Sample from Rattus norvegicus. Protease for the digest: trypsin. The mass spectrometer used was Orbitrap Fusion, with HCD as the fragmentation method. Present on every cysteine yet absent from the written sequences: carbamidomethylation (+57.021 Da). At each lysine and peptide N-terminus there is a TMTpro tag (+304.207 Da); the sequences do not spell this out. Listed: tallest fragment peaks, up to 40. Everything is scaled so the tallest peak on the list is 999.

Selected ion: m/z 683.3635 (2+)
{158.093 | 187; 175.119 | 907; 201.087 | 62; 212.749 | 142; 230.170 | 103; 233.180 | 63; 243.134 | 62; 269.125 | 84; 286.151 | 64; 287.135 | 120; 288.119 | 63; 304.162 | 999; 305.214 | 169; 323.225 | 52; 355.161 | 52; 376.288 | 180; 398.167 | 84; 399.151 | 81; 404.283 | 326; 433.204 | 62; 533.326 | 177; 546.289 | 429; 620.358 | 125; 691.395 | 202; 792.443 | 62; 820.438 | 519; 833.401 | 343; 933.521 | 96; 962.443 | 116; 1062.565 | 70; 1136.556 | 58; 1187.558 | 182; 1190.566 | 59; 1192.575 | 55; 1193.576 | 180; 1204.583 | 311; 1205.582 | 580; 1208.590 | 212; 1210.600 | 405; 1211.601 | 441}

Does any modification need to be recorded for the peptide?
No, none to report.

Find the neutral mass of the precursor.
1364.712 Da, obtained as 2 × (m/z − 1.00728).

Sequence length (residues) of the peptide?
Length: 9 residues.

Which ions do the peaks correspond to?
175.119 = y1, 304.162 = y2, 433.204 = y3, 546.289 = y4, 833.401 = y7, 962.443 = y8, 404.283 = b1, 533.326 = b2, 620.358 = b3, 691.395 = b4, 820.438 = b5, 933.521 = b6, 1062.565 = b7, 158.093 = y1-NH3, 286.151 = y2-H2O, 287.135 = y2-NH3, 376.288 = a1, 792.443 = a5, 201.087 = internal AE, 243.134 = internal EI, 288.119 = internal ESA, 305.214 = whole tag

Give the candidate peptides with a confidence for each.
#1 VESAEIEER - near certain, 99%